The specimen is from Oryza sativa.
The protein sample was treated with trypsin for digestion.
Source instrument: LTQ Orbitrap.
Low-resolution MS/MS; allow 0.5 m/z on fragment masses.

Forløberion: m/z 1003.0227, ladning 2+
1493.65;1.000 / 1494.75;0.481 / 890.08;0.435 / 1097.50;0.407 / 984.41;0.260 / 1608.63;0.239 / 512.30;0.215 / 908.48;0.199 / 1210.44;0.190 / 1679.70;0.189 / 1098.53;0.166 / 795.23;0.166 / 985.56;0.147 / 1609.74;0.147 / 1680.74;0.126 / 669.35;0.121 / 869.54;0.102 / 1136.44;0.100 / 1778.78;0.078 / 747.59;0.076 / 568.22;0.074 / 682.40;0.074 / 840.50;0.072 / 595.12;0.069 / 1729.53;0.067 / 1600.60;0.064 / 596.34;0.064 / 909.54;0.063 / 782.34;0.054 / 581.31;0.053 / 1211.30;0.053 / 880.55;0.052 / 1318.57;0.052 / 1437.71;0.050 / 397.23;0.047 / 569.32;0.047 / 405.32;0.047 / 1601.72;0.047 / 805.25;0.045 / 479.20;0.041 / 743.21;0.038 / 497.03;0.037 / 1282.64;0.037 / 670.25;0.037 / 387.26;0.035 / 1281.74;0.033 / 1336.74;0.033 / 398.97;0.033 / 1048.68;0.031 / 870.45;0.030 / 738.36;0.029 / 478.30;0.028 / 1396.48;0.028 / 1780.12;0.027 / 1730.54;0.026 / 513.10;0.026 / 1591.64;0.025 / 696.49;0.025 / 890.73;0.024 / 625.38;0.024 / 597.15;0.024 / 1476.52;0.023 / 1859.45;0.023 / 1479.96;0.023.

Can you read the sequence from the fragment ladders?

Precursor record: m/z 1003.0227 | charge 2+ | neutral mass 2004.031 Da.

From the C-terminus, the y series, with water plus one proton (19.018) as its origin:
y ion 405.32: +386.30 = a stretch that the mass alone does not identify
y ion 568.22: +162.90 = Y
y ion 669.35: +101.13 = T
y ion 782.34: +112.99 = L/I
y ion 869.54: +87.20 = S
y ion 984.41: +114.87 = D
y ion 1097.50: +113.09 = L/I
y ion 1210.44: +112.94 = L/I
y ion 1281.74: +71.30 = A
y ion 1396.48: +114.74 = D
y ion 1493.65: +97.17 = P
y ion 1608.63: +114.98 = D
y ion 1679.70: +71.07 = A
y ion 1778.78: +99.08 = V
Remaining mass between the last y ion and MH+: 226.26 = a gap that fits E + P, or L/I + L/I (order open)

b series | from N-terminus | start H+ (1.007):
b ion 397.23: +396.22 = a stretch that the mass alone does not identify
b ion 512.30: +115.07 = D
b ion 795.23: +282.93 = a gap that fits P + W (order open)
b ion 908.48: +113.25 = L/I
b ion 1136.44: +227.96 = a gap that fits D + L/I, or E + V, or M + P, or N + N (order open)
b ion 1336.74: +200.30 = a gap that fits A + E, or L/I + S, or T + V (order open)
b ion 1437.71: +100.97 = T
b ion 1600.60: +162.89 = Y
MH+ minus water minus the last b ion: 386.43 = a stretch that the mass alone does not identify

Result: (226.26 Da)VADPDALLDSLTY(386.30 Da), incomplete where a mass is shown. L stands for leucine or isoleucine, which have the same mass.

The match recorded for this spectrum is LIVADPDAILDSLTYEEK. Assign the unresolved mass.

226.26: LI, 226.168 by calculation
386.30: EEK, 386.180 by calculation
Peptide mass: 2004.030 Da (calculated).

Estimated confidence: 0.99
Labelled peaks:
405.32: y3
568.22: y4
669.35: y5
782.34: y6
869.54: y7
984.41: y8
1097.50: y9
1210.44: y10
1281.74: y11
1396.48: y12
1493.65: y13
747.59: y13²⁺
1608.63: y14
1679.70: y15
840.50: y15²⁺
1778.78: y16
890.08: y16²⁺
397.23: b4
512.30: b5
795.23: b8
908.48: b9
1136.44: b11
1336.74: b13
1437.71: b14
1600.60: b15
1476.52: y13-NH3
1591.64: y14-NH3
1318.57: b13-H2O
581.31: a6
696.49: a7
513.10: b5 isotope
670.25: y5 isotope
870.45: y7 isotope
909.54: b9 isotope
985.56: y8 isotope
1098.53: y9 isotope
1211.30: y10 isotope
1494.75: y13 isotope
1601.72: b15 isotope
1609.74: y14 isotope
1680.74: y15 isotope